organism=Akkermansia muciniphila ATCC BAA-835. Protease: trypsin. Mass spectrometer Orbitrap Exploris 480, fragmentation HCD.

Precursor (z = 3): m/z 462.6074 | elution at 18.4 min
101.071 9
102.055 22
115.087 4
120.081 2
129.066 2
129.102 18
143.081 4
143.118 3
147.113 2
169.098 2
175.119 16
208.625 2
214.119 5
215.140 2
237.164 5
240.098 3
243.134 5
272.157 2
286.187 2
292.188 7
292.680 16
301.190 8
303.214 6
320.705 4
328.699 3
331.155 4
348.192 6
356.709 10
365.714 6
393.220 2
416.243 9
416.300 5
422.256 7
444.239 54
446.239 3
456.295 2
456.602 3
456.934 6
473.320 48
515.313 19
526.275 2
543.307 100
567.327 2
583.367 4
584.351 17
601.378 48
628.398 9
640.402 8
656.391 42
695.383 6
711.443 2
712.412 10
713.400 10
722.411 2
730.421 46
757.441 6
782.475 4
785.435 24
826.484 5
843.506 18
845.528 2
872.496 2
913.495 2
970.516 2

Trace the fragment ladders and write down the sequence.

Since the precursor at m/z 462.6074 has charge 3+, its neutral mass is 1384.800 Da.

y series, read from the C-terminus, beginning at water plus a proton (19.018):
y1 175.119: +156.101 = R
y2 303.214: +128.095 = K
y3 416.300: +113.086 = L/I
y4 473.320: +57.020 = G
y5 601.378: +128.058 = Q
y6 730.421: +129.043 = E
y7 843.506: +113.085 = L/I
What remains between the final y ion and the whole peptide (MH+)? 542.30 = residues left unassigned

b ions, from the N-terminus, starting at a proton (1.007):
b(n) 331.155: +330.148 = residues left unassigned
b(n) 444.239: +113.084 = L/I
b(n) 543.307: +99.068 = V
b(n) 656.391: +113.084 = L/I
b(n) 785.435: +129.044 = E
b(n) 913.495: +128.060 = Q
b(n) 970.516: +57.021 = G
Whole peptide (MH+, less water) minus the last b ion: 397.28 = residues left unassigned

What the steps support is <gap 330.148>LVLEQGLKR; they leave the rest open. L = Leu or Ile.

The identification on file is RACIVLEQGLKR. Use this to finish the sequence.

- RAC: calculated 330.147, observed 330.148
Its calculated mass is 1384.797 Da, and the precursor gives 1384.800.

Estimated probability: 0.99
Assignments:
- 543.307: b5
- 444.239: b4
- 473.320: y4
- 601.378: y5
- 730.421: y6
- 656.391: b6
- 785.435: b7
- 102.055: immonium E
- 515.313: a5
- 843.506: y7
- 584.351: y5-NH3
- 175.119: y1
- 292.680: y5-NH3(2+)
- 713.400: y6-NH3
- 712.412: y6-H2O
- 356.709: y6-H2O(2+)
- 628.398: a6
- 101.071: immonium Q
- 416.243: a4
- 301.190: y5(2+)
- 422.256: y7(2+)
- 303.214: y2
- 456.934: parent-NH3(3+)
- 365.714: y6(2+)
- 757.441: a7
- 416.300: y3
- 243.134: int. LE
- 237.164: y4(2+)
- 826.484: y7-NH3
- 331.155: b3
- 456.602: parent-H2O(3+)
- 328.699: b6(2+)
- 215.140: int. LE-CO
- 456.295: y4-NH3
- 272.157: b5(2+)
- 286.187: y2-NH3
- 393.220: b7(2+)
- 970.516: b9
- 913.495: b8